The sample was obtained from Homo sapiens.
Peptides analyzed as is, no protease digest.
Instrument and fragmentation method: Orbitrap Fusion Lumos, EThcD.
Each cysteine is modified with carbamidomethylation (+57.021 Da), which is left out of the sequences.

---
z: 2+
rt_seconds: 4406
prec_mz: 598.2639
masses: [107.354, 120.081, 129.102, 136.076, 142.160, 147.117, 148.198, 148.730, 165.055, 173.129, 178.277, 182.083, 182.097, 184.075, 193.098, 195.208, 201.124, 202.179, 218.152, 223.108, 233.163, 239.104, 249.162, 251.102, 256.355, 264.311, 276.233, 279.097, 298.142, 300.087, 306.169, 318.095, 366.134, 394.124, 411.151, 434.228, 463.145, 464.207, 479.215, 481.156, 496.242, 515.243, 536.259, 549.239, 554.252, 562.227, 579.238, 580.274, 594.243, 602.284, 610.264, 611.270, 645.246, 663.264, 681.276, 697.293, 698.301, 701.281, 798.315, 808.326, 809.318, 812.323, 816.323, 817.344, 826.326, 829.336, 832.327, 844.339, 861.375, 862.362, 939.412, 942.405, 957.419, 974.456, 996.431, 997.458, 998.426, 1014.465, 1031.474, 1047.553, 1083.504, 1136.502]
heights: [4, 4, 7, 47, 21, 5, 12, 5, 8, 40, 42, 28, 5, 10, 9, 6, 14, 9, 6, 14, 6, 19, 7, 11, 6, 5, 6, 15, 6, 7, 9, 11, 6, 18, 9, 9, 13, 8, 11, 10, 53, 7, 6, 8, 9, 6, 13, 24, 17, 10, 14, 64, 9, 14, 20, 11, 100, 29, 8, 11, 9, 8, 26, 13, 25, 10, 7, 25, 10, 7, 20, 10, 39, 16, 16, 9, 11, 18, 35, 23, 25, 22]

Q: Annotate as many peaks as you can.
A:
y1 +Y: 182.083
y2 +G: 239.104
y5 +SYL: 602.284
z7: 816.323
b2 +SI: 201.124
b4 +YD: 479.215
b5 +D: 594.243
b6 +S: 681.276
b7 +Y: 844.339
b8 +L: 957.419
c2 +SI: 218.152
c4 +YD: 496.242
c5 +D: 611.270
c6 +S: 698.301
c7 +Y: 861.375
c8 +L: 974.456
c9 +G: 1031.474
b6-H2O: 663.264
b7-H2O: 826.326
b8-H2O: 939.412
b9-H2O: 996.431
c5-H: 610.264
c6-H: 697.293
a2: 173.129
int SY-CO: 223.108
int SY: 251.102
int YD: 279.097
int DDS: 318.095
int YDD: 394.124
int YDDS: 481.156
immonium Y: 136.076

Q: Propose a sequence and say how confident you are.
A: SIYDDSYLGY
Probability correct: 0.90

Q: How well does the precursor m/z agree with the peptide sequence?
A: The deviation from the calculated m/z of 598.2613 is +4.3 ppm.

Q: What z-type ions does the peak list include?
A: z7.

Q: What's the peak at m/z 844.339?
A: The signal at m/z 844.339 is annotated b7: the first 7 residues (SIYDDSY), charge 1+.

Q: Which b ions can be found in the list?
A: b2, b4, b5, b6, b7 and b8.